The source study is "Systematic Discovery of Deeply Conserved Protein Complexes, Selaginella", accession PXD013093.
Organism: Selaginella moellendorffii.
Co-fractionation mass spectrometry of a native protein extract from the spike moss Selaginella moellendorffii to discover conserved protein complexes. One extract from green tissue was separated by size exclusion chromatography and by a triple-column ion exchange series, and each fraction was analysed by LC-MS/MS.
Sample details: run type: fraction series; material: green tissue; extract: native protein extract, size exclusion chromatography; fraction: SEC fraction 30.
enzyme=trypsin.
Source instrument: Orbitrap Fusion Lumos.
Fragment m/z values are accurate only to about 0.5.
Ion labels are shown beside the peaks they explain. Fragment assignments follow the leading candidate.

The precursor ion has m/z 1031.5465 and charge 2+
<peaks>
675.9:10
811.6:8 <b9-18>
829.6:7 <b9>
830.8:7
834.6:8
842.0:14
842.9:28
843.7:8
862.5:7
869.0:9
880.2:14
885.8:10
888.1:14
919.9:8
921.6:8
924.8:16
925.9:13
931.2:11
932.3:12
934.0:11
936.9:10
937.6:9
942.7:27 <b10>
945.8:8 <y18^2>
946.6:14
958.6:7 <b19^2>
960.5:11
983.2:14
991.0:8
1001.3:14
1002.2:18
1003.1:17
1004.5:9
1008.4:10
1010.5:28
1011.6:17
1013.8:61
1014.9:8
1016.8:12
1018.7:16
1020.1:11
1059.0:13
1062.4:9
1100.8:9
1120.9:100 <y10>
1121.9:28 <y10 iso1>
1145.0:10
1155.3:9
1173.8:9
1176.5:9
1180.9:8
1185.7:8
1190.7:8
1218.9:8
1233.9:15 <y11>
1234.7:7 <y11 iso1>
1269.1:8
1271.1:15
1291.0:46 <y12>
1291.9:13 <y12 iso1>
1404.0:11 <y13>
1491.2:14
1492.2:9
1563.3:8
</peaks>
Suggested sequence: TAEQAASLGIPLSVLDDHPK (confidence 90%)
PTMs: none
Elemental formula: C90H148N24O31
Error: +2.0 ppm
Backbone bonds with an ion: 6 of 19
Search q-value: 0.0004
Measured neutral mass: 2061.078 Da
Residues whose order the peaks leave open: T1-A2, E3-S7, P11-P19